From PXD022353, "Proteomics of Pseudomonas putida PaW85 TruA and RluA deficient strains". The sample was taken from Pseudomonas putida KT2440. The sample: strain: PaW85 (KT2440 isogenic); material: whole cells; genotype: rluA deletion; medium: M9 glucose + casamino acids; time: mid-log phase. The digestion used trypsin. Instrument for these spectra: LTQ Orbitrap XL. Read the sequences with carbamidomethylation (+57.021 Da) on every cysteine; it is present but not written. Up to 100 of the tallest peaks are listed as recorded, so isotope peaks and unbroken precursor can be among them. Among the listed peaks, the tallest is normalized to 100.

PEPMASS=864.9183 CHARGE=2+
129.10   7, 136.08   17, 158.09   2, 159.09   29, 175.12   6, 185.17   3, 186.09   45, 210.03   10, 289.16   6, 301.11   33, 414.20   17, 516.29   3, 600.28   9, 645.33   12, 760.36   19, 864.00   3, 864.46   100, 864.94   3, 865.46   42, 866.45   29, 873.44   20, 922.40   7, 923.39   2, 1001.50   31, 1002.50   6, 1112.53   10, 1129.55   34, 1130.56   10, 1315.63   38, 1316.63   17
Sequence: NADLWQQLDEQVNR [very strong, 99%]
Modifications: none; Elemental formula: C73H113N23O26; Precursor mass error: -0.4 ppm; Bond coverage: 11 of 13; Organism: Pseudomonas putida; Observed mass: 1727.822 Da
What each peak is:
- 175.12: y(1)
- 289.16: y(2)
- 516.29: y(4)
- 645.33: y(5)
- 760.36: y(6)
- 873.44: y(7)
- 1001.50: y(8)
- 1129.55: y(9)
- 1315.63: y(10)
- 186.09: b(2)
- 301.11: b(3)
- 414.20: b(4)
- 600.28: b(5)
- 1112.53: y(9)-17
- 158.09: a(2)
- 159.09: immonium W
- 1002.50: y(8) iso1
- 1130.56: y(9) iso1
- 1316.63: y(10) iso1